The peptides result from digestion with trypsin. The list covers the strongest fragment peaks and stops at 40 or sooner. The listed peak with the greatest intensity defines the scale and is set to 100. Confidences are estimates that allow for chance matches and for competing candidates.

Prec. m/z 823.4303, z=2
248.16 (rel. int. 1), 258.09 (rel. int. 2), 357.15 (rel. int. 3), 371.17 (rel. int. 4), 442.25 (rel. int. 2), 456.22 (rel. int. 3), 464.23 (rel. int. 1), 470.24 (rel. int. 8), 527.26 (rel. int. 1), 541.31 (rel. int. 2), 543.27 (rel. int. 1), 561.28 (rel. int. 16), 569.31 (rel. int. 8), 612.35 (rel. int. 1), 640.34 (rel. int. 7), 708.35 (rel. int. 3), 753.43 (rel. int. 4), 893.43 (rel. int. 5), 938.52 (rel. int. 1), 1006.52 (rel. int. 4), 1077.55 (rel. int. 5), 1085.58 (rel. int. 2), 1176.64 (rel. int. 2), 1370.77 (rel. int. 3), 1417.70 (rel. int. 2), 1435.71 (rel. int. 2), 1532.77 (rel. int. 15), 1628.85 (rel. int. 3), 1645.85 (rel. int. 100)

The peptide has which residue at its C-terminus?
Lysine, K.

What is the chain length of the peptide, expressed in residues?
It has 15 residues.

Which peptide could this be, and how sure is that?
LPC[+57.0215]VVAINAFPTDTK (99%)

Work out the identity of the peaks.
y2 248.16, int(PC[+57.0215]V) 357.15, b3 371.17, a4 442.25, y4 464.23, b4 470.24, int(PC[+57.0215]VVA) 527.26, a5 541.31, y5-18 543.27, y5 561.28, b5 569.31, a6 612.35, b6 640.34, y6 708.35, b7 753.43, y8 893.43, b9 938.52, y9 1006.52, y10 1077.55, b10 1085.58, y11 1176.64, y13-18 1417.70, y13 1435.71, y14 1532.77, prec 1645.85

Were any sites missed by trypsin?
No missed cleavages.

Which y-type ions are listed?
y2, y4, y5, y6, y8, y9, y10, y11, y13 and y14.

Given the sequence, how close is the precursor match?
The calculated m/z equals 823.4345; accordingly, the error equals -5.2 ppm.